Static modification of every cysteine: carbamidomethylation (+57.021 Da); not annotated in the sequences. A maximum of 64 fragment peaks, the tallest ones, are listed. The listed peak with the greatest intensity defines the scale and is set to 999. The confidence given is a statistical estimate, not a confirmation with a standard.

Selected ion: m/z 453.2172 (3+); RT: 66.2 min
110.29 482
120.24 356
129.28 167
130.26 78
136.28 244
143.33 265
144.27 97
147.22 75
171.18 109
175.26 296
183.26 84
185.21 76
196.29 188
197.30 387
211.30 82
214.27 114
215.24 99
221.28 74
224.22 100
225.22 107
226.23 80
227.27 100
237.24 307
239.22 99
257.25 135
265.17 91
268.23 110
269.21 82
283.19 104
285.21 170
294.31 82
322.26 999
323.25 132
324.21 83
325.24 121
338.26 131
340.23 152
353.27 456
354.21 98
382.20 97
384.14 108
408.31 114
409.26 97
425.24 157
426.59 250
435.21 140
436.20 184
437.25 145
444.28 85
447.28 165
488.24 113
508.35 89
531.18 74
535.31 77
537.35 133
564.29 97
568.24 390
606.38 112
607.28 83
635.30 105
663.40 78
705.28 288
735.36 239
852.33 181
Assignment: QLTYFHMDFR
Confidence in the match: 0.99
Lower-ranked matches: none found
PTMs: none; Chemical formula: C63H88N16O16S; Error: +0.9 ppm; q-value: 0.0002; Precursor neutral mass: 1356.630 Da; Order not shown by the fragments: Q1-T3, M7-D8
Fragment matches:
- Imm-H, 110.29
- Imm-F, 120.24
- Imm-Y, 136.28
- y1, 175.26
- b2-H2O, 224.22
- y2, 322.26
- b3-H2O, 325.24
- y5²⁺, 353.27
- p-H2O³⁺, 447.28
- b4-H2O, 488.24
- y7²⁺, 508.35
- y4, 568.24
- y5, 705.28
- y6, 852.33

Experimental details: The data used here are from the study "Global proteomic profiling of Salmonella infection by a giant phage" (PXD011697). Origin (species): Salmonella phage SPN3US. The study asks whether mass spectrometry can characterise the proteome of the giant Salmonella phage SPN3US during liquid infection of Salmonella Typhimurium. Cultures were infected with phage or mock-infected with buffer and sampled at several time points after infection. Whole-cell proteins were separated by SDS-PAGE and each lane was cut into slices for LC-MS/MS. Recorded for this sample: material: cells; medium: M9CA medium with glucose. Protease: trypsin. Instrument of acquisition: Orbitrap Fusion Lumos. Fragments were measured at unit resolution, so match them within 0.5 m/z.